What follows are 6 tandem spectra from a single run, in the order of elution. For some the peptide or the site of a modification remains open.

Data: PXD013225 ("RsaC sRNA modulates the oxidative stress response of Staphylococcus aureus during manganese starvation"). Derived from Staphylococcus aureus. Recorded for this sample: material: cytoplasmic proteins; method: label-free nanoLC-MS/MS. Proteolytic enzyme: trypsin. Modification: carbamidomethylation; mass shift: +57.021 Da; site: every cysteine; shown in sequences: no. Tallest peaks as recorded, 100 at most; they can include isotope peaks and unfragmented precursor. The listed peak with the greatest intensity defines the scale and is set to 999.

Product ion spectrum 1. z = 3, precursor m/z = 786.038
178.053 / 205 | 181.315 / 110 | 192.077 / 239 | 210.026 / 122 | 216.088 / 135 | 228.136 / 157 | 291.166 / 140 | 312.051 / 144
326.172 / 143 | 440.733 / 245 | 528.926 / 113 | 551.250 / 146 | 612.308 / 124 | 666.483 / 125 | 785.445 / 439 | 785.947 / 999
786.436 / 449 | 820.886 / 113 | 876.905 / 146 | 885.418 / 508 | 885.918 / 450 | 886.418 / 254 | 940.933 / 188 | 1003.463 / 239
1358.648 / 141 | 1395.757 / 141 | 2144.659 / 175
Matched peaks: y3 = 291.17; y9 = 1003.46; y13 = 1358.65; y17(2+) = 885.42; y17-NH3(2+) = 876.91; y18-NH3(2+) = 940.93; b3-H2O = 326.17; y17(2+) M+1 = 885.92; y17(2+) M+2 = 886.42
Candidate: ETLNQPGEQGNAITSHQMQSGK as its M+1 isotope
Probability correct: 0.60

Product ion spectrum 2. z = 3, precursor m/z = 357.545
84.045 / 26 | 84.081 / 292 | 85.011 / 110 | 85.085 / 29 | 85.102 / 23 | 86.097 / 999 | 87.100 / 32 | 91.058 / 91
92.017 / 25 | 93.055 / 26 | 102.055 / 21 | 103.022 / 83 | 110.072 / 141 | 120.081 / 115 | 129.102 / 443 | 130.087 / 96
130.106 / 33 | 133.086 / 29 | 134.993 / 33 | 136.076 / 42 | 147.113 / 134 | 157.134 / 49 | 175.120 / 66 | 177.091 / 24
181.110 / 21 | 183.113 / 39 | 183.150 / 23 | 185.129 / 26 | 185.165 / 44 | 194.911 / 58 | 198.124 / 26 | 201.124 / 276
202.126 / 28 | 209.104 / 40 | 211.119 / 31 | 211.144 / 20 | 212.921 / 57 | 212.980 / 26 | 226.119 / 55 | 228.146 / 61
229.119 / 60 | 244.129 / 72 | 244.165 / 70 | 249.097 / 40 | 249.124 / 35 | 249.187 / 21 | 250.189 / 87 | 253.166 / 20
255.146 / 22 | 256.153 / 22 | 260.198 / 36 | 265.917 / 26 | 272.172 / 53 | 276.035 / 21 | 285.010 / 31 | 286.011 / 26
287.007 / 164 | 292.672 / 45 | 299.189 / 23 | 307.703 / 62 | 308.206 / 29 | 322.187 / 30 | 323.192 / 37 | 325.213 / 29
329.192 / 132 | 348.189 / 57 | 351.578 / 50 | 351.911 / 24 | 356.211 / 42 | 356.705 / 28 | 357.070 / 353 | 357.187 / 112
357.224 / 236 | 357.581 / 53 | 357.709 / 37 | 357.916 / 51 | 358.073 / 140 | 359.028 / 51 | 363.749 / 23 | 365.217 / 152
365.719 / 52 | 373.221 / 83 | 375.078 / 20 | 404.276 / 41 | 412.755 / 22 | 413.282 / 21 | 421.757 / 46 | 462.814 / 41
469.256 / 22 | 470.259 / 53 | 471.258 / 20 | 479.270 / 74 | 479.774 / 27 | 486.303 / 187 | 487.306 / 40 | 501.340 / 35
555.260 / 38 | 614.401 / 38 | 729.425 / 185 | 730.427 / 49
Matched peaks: y1 = 175.12; y2 = 272.17; y3 = 373.22; y4 = 486.30; y5 = 614.40; y5(2+) = 307.70; y6 = 729.43; y6(2+) = 365.22; y7(2+) = 421.76; y8(2+) = 479.27; b2 = 229.12; y2-NH3 = 255.15; y5-NH3(2+) = 299.19; y7-H2O(2+) = 412.76; a2 = 201.12; K-NH3 immonium = 84.08; L/I immonium = 86.10; K-NH3 immonium M+1 = 85.09; L/I immonium M+1 = 87.10; a2 M+1 = 202.13; y5(2+) M+1 = 308.21; y6(2+) M+1 = 365.72; y8(2+) M+1 = 479.77; y4 M+1 = 487.31; y6 M+1 = 730.43
Candidate: IDIN[+0.9840]KITPR
Probability correct: 0.99
Elemental formula: C47H83N13O15 | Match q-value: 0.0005 | Protein's organism: Staphylococcus aureus | Order not shown by the fragments: none

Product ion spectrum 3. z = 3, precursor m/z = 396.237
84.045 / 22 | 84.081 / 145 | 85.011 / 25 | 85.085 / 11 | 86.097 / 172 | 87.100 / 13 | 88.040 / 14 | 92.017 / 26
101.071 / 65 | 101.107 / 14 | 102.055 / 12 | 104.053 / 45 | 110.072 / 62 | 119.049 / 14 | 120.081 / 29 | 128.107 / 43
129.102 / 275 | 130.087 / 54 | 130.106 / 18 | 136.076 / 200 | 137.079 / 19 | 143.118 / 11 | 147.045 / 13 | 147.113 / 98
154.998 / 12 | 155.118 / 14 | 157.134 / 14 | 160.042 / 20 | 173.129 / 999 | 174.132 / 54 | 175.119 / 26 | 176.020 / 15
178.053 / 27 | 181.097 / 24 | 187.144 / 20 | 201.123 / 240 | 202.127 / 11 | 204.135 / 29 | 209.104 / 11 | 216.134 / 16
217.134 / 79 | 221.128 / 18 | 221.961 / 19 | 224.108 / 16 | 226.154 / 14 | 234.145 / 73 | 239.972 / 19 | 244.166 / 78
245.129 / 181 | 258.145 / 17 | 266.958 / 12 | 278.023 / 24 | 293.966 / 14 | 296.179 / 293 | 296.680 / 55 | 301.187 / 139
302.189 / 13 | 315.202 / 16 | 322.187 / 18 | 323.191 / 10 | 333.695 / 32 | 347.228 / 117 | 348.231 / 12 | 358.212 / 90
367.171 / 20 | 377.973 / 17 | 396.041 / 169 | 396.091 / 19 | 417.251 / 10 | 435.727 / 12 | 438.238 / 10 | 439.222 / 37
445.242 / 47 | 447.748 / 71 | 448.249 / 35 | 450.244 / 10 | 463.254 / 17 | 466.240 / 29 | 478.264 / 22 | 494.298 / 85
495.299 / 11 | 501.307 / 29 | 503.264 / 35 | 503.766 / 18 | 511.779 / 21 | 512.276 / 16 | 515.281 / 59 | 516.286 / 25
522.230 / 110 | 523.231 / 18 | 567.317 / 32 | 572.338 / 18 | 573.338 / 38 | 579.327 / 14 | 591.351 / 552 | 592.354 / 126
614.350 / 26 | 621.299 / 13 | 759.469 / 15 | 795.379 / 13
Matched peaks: y1 = 147.11; y2 = 204.14; y3 = 301.19; y5 = 501.31; y6 = 572.34; b2 = 216.13; b5 = 515.28; b5(2+) = 258.15; b6 = 614.35; y1-H2O = 129.10; y1-NH3 = 130.09; b11-NH3(2+) = 511.78; a1 = 101.11; K-NH3 immonium = 84.08; L/I immonium = 86.10; D immonium = 88.04; K-NH3 immonium M+1 = 85.09; L/I immonium M+1 = 87.10; y1-H2O M+1 = 130.11; y3 M+1 = 302.19; b11-NH3(2+) M+1 = 512.28; b5 M+1 = 516.29; y6 M+1 = 573.34
Candidate: KSALDVASLPGK as its M+1 isotope
Probability correct: 0.70

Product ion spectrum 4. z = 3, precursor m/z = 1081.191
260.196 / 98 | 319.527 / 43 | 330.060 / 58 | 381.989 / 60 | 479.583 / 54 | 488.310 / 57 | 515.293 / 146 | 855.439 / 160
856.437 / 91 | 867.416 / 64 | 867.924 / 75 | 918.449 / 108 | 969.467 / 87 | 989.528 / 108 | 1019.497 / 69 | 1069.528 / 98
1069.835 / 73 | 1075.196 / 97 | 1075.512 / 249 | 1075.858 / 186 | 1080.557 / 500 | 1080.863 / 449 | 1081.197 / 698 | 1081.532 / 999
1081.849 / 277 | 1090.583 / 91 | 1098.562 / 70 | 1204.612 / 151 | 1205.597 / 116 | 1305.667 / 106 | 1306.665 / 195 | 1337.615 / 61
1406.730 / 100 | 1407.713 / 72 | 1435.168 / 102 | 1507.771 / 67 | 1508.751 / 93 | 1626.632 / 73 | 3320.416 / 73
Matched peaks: y2 = 260.20; y4 = 488.31; y9 = 989.53; y10 = 1090.58; y11 = 1204.61; y12 = 1305.67; y13 = 1406.73; y14 = 1507.77; b5 = 515.29; b8 = 855.44; b10 = 1098.56; b16(2+) = 867.92; b17(2+) = 918.45; b19(2+) = 1019.50; b27(2+) = 1435.17; precursor-H2O(3+) = 1075.20; precursor-NH3(3+) = 1075.51; precursor(3+) = 1081.20; b8 M+1 = 856.44; precursor(3+) M+1 = 1081.53
Candidate: VATSRPQDN[+0.9840]KSFSSNNTTTNTSSNNVDILK
Probability correct: 0.40
Other possibilities: VATSRPQDNKSFSSN[+0.9840]NTTTNTSSNNVDILK 0.25; VATSRPQDNKSFSSNN[+0.9840]TTTNTSSNNVDILK 0.10

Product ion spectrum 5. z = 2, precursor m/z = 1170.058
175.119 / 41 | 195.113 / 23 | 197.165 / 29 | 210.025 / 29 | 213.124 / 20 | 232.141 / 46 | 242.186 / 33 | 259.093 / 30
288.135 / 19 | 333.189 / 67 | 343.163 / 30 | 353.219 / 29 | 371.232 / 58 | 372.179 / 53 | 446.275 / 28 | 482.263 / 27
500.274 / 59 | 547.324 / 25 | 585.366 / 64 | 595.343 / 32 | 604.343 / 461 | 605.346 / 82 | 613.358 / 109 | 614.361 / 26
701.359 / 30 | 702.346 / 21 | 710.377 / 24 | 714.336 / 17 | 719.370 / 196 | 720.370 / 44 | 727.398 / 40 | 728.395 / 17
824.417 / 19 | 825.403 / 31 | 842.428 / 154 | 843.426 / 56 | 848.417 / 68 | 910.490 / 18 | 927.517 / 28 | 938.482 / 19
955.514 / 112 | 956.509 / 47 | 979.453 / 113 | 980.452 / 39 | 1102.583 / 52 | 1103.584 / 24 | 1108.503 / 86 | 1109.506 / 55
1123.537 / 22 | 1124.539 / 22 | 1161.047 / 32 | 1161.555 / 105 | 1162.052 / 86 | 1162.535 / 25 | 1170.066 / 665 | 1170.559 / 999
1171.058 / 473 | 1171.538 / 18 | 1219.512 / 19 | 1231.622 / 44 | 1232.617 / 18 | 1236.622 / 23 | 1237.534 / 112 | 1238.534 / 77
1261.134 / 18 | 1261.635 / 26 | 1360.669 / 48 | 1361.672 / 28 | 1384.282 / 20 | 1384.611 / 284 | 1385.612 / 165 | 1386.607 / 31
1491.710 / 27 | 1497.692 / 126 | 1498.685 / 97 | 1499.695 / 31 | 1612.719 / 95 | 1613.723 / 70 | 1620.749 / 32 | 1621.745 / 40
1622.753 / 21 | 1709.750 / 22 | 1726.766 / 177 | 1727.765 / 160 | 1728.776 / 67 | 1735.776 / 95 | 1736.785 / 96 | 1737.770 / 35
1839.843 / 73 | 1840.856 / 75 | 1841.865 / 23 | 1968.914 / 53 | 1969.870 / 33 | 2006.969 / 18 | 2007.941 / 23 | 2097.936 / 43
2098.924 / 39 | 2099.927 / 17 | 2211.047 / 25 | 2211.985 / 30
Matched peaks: y1 = 175.12; y2 = 232.14; y3 = 333.19; y4 = 446.28; y5 = 547.32; y6 = 604.34; y7 = 719.37; y8 = 848.42; y9 = 979.45; y10 = 1108.50; y11 = 1237.53; y12 = 1384.61; y13 = 1497.69; y14 = 1612.72; y15 = 1726.77; y16 = 1839.84; y18 = 2097.94; b2 = 242.19; b3 = 371.23; b4 = 500.27; b5 = 613.36; b6 = 727.40; b7 = 842.43; b8 = 955.51; b9 = 1102.58; b10 = 1231.62; b11 = 1360.67; b12 = 1491.71; b13 = 1620.75; b14 = 1735.78; y7-H2O = 701.36; y7-NH3 = 702.35; y15-NH3 = 1709.75; b3-H2O = 353.22; b4-H2O = 482.26; b5-H2O = 595.34; b6-NH3 = 710.38; b7-H2O = 824.42; b7-NH3 = 825.40; b8-NH3 = 938.48; a5 = 585.37; a8 = 927.52; precursor-H2O(2+) = 1161.05; precursor-NH3(2+) = 1161.56; precursor(2+) = 1170.07; int. EE = 259.09; int. IND = 343.16; int. LEE = 372.18; y6 M+1 = 605.35; b5 M+1 = 614.36; y7 M+1 = 720.37; b6 M+1 = 728.40; b7 M+1 = 843.43; b8 M+1 = 956.51; y9 M+1 = 980.45; b9 M+1 = 1103.58; y10 M+1 = 1109.51; precursor-NH3(2+) M+1 = 1162.05; precursor(2+) M+1 = 1170.56; precursor(2+) M+2 = 1171.06; b10 M+1 = 1232.62; y11 M+1 = 1238.53; b11 M+1 = 1361.67; y12 M+1 = 1385.61; y12 M+2 = 1386.61; y13 M+1 = 1498.69; y13 M+2 = 1499.70; y14 M+1 = 1613.72; b13 M+1 = 1621.75; b13 M+2 = 1622.75; y15 M+1 = 1727.77; y15 M+2 = 1728.78; b14 M+1 = 1736.79; y16 M+1 = 1840.86; y16 M+2 = 1841.87; y18 M+1 = 2098.92; y18 M+2 = 2099.93
Candidate: KLEEINDIFEEMEN[+0.9840]GTITGR
Probability correct: 0.99
Elemental formula: C99H159N25O38S | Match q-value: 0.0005 | Order not shown by the fragments: K1-L2

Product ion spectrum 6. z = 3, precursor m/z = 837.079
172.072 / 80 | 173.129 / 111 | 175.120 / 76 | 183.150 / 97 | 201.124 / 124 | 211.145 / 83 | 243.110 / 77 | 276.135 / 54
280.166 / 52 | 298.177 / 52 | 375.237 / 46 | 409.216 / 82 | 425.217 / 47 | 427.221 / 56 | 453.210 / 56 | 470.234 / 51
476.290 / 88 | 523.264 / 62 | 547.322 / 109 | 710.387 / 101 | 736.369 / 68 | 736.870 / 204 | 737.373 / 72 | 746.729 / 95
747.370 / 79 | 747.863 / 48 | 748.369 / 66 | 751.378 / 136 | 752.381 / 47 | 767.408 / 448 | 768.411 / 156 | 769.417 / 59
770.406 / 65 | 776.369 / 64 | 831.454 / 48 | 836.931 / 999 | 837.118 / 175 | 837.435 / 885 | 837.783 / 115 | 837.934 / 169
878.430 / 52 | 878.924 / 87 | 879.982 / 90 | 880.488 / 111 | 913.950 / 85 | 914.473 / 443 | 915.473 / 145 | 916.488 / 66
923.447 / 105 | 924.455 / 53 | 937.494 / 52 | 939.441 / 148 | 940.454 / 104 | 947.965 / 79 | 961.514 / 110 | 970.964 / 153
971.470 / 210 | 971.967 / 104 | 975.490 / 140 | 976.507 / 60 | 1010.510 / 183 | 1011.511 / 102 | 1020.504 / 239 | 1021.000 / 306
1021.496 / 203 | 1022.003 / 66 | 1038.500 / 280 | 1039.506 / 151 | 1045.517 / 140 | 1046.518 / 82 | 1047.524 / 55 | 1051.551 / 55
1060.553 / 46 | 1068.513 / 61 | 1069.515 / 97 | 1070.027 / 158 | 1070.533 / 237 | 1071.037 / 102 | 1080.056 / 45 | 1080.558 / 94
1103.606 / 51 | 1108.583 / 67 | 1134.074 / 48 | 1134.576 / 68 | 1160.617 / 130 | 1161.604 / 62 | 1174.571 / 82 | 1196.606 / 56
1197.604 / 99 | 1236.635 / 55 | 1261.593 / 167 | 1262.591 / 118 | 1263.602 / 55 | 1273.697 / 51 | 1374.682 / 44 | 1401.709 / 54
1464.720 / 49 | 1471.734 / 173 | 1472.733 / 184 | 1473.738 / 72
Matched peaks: no ion series assigned
Candidate: unassigned